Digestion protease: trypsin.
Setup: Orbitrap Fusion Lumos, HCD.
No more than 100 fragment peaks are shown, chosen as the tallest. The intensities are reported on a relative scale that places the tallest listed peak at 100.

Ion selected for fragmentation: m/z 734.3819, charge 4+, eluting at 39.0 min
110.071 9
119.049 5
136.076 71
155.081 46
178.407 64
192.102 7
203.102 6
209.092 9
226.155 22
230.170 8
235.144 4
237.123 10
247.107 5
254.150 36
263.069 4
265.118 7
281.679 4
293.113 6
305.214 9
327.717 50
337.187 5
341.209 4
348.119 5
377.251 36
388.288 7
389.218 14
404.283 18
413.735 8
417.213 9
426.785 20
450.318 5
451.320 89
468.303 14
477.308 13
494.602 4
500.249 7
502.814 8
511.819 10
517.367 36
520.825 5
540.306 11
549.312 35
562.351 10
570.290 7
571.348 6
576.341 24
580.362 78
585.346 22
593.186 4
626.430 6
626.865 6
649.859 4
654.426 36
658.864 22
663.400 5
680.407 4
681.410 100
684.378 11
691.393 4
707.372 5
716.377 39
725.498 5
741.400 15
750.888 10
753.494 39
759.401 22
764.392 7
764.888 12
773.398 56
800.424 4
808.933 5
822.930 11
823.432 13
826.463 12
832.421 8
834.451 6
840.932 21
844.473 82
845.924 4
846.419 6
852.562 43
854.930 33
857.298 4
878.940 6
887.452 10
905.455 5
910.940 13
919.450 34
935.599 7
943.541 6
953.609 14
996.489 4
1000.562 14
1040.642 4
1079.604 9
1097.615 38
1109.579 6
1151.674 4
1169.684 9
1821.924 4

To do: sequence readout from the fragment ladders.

At charge 4+, a precursor m/z of 734.3819 gives a neutral mass of 2933.498 Da.

With water plus a proton (19.018) as the starting point, the y ladder from the C-terminus reads:
y1 451.320: +432.302 = K(+304.21)
y2 580.362: +129.042 = E
y3 681.410: +101.048 = T
y4 844.473: +163.063 = Y
y5 943.541: +99.068 = V
y6 1000.562: +57.021 = G
y7 1097.615: +97.053 = P
Spacing between the final y ion and MH+: 1836.89 = residues left unassigned

b-ion series, N-terminus onward, starting at 1.007 (a proton):
b1 404.283: +403.276 = V with the terminal +304.21
b2 517.367: +113.084 = L/I
b3 654.426: +137.059 = H
b4 753.494: +99.068 = V
b5 852.562: +99.068 = V
b6 953.609: +101.047 = T
b7 1040.642: +87.033 = S
b8 1169.684: +129.042 = E

From b 1169.684, y 1097.615 and the neutral mass: 668.21 = residues left unassigned

The steps fix (tmtpro)-VLHVVTSE{668.21}PGVYTEK(tmtpro), where a mass stands for residues that they leave open. Mass does not tell L from I, so L stands for either.

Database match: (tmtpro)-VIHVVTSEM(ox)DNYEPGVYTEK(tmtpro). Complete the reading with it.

668.21 Da is M(ox)DNYE, whose residues add up to 668.211.
The peptide's calculated mass is 2933.498 Da.

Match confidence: 0.99
Peaks accounted for:
m/z 451.320: y1
m/z 580.362: y2
m/z 681.410: y3
m/z 341.209: y3^2
m/z 844.473: y4
m/z 943.541: y5
m/z 1000.562: y6
m/z 1097.615: y7
m/z 549.312: y7^2
m/z 404.283: b1
m/z 517.367: b2
m/z 654.426: b3
m/z 327.717: b3^2
m/z 753.494: b4
m/z 377.251: b4^2
m/z 852.562: b5
m/z 426.785: b5^2
m/z 953.609: b6
m/z 477.308: b6^2
m/z 1040.642: b7
m/z 520.825: b7^2
m/z 1169.684: b8
m/z 585.346: b8^2
m/z 658.864: b9^2
m/z 716.377: b10^2
m/z 773.398: b11^2
m/z 854.930: b12^2
m/z 919.450: b13^2
m/z 996.489: b15^2
m/z 562.351: y2-H2O
m/z 281.679: y2-H2O^2
m/z 663.400: y3-H2O
m/z 826.463: y4-H2O
m/z 413.735: y4-H2O^2
m/z 1079.604: y7-H2O
m/z 540.306: y7-H2O^2
m/z 935.599: b6-H2O
m/z 468.303: b6-H2O^2
m/z 511.819: b7-H2O^2
m/z 1151.674: b8-H2O
m/z 576.341: b8-H2O^2
m/z 649.859: b9-H2O^2
m/z 707.372: b10-H2O^2
m/z 764.392: b11-H2O^2
m/z 764.888: b11-NH3^2
m/z 845.924: b12-H2O^2
m/z 846.419: b12-NH3^2
m/z 910.940: b13-NH3^2
m/z 626.430: a3
m/z 725.498: a4
m/z 155.081: internal PG
m/z 237.123: internal YT-CO
m/z 247.107: internal YT-H2O
m/z 254.150: internal PGV
m/z 263.069: internal M(ox)D
m/z 265.118: internal YT
m/z 293.113: internal YE
m/z 417.213: internal PGVY
m/z 110.071: immonium H
m/z 136.076: immonium Y
m/z 305.214: tag ion